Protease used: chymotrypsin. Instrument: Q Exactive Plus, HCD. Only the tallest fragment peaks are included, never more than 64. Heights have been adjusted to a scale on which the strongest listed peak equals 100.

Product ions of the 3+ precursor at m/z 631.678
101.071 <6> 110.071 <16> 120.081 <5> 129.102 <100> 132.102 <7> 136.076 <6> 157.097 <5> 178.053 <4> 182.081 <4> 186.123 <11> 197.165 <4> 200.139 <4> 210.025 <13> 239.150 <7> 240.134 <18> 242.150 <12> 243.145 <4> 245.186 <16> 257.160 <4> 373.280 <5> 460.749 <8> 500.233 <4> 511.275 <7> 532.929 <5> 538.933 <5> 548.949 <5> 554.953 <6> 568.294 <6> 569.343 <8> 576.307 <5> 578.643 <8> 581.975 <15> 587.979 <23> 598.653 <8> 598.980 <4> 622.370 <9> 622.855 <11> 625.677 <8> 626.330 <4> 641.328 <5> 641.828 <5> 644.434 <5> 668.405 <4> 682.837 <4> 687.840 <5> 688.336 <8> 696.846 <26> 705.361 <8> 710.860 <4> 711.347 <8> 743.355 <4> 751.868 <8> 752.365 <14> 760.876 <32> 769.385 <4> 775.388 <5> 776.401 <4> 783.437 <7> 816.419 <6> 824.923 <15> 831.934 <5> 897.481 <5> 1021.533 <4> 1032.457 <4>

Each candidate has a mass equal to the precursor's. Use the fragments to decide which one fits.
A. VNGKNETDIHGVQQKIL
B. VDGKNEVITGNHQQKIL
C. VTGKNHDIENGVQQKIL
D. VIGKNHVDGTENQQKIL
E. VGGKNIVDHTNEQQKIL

Select E (VGGKNIVDHTNEQQKIL).

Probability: 99%
Explained peaks:
101.07: imm(Q)
110.07: imm(H)
129.10: a2
132.10: y1
157.10: b2
186.12: a3
243.15: int. KN
245.19: y2
257.16: int. QK
373.28: y3
460.75: b9^2
511.28: b10^2
568.29: b11^2
569.34: b6
598.65: y16^3
625.68: precursor-H2O^3
668.41: b7
687.84: b13-H2O^2
688.34: b13-NH3^2
696.85: b13^2
751.87: b14-H2O^2
752.37: b14-NH3^2
760.88: b14^2
776.40: y13^2
783.44: b8
816.42: b15-NH3^2
824.92: b15^2
831.93: y14-NH3^2
897.48: y16^2
1021.53: b10